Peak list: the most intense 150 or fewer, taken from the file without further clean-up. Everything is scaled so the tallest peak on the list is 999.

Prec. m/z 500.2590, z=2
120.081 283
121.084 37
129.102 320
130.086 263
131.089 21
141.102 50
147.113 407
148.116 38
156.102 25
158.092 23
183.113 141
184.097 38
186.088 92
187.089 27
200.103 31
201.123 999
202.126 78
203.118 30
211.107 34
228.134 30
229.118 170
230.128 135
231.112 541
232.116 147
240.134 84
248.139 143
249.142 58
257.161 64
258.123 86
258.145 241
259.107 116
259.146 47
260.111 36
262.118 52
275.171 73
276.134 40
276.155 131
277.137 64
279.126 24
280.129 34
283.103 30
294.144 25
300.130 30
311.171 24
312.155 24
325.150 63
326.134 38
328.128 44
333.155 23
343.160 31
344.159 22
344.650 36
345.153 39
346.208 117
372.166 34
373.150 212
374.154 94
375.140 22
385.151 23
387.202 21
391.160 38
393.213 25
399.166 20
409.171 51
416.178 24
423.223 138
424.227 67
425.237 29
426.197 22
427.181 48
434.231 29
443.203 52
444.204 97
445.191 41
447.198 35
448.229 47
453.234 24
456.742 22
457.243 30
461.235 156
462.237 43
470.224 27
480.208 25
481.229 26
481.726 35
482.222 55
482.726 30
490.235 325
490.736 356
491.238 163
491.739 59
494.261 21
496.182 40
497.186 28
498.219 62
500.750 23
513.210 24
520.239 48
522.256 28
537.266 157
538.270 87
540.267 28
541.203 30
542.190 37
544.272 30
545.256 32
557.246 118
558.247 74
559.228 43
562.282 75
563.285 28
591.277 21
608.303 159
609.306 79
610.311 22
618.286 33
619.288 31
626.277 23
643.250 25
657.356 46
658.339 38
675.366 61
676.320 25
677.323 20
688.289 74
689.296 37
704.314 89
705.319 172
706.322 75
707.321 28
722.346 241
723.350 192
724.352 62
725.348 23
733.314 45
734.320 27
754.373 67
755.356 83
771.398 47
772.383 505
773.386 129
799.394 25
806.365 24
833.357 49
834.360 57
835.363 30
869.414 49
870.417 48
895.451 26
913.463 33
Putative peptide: unidentified

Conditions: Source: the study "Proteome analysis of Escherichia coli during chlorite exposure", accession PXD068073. The sample was obtained from Escherichia coli. The digestion used trypsin. Recorded on Orbitrap Astral.